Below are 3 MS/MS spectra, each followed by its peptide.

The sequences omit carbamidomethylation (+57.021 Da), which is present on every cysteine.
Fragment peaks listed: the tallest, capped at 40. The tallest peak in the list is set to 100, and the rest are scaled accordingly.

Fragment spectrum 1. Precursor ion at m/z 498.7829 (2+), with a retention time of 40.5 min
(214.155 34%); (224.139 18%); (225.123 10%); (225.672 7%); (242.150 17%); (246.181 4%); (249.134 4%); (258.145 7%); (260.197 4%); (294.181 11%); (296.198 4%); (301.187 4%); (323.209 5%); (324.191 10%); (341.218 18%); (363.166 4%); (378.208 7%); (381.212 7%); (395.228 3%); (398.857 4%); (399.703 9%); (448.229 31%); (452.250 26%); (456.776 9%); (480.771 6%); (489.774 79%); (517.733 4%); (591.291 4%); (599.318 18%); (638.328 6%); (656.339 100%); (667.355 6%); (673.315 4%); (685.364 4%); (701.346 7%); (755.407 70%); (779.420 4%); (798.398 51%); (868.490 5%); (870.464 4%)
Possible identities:
1. QLVGFGTFK (90%)
Chemical formula: C48H73N11O12 | Share of listed intensity explained: 72% | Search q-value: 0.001 | Measured neutral mass: 995.551 Da
Explained peaks:
- 294.18: y2
- 395.23: y3
- 452.25: y4
- 599.32: y5
- 656.34: y6
- 755.41: y7
- 378.21: y7^2
- 868.49: y8
- 242.15: b2
- 341.22: b3
- 638.33: y6-H2O
- 224.14: b2-H2O
- 225.12: b2-NH3
- 323.21: b3-H2O
- 324.19: b3-NH3
- 381.21: b4-NH3
- 685.36: b7-H2O
- 214.16: a2
- 489.77: precursor-H2O^2
- 363.17: internal GFGT

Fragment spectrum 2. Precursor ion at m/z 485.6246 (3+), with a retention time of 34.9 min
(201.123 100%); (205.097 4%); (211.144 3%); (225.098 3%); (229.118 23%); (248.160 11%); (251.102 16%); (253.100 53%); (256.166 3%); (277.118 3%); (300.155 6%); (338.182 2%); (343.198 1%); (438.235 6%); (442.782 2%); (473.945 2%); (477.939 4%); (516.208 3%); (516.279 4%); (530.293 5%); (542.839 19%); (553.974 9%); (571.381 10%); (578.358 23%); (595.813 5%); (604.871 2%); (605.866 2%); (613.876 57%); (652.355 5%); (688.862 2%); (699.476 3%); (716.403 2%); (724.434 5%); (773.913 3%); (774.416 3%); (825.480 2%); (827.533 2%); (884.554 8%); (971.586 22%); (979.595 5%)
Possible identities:
1. DLAAISGQKPLITK (99%)
Chemical formula: C65H115N17O20 | Share of listed intensity explained: 67% | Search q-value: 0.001 | Measured neutral mass: 1453.852 Da
Explained peaks:
- 248.16: y2
- 571.38: y5
- 699.48: y6
- 827.53: y7
- 884.55: y8
- 442.78: y8^2
- 971.59: y9
- 542.84: y10^2
- 578.36: y11^2
- 613.88: y12^2
- 229.12: b2
- 300.16: b3
- 604.87: y12-H2O^2
- 201.12: a2
- 211.14: internal PL
- 256.17: internal LAA
- 343.20: internal AAIS

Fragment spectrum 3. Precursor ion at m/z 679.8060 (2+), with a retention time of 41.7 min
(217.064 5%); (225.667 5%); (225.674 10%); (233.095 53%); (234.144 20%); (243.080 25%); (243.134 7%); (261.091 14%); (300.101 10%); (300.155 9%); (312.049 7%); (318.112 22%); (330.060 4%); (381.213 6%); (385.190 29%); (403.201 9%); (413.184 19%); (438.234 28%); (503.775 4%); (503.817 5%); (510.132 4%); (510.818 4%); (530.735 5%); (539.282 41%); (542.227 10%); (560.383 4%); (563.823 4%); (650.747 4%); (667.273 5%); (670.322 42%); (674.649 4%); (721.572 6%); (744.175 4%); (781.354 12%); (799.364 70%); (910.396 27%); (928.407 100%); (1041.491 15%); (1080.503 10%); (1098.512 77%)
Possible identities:
1. EMGLQ(+0.98)EMTGFSK (99%)
Chemical formula: C57H91N13O21S2 | Share of listed intensity explained: 83% | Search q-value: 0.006 | Measured neutral mass: 1357.597 Da
Explained peaks:
- 234.14: y2
- 381.21: y3
- 438.23: y4
- 539.28: y5
- 670.32: y6
- 799.36: y7
- 928.41: y8
- 1041.49: y9
- 1098.51: y10
- 261.09: b2
- 318.11: b3
- 781.35: y7-H2O
- 910.40: y8-H2O
- 1080.50: y10-H2O
- 243.08: b2-H2O
- 300.10: b3-H2O
- 413.18: b4-H2O
- 542.23: b5-H2O
- 233.10: a2
- 243.13: internal LQ(+0.98)
- 300.16: internal GLQ(+0.98)

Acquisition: Digested with trypsin. MS/MS on Orbitrap Exploris 480, fragmentation by HCD.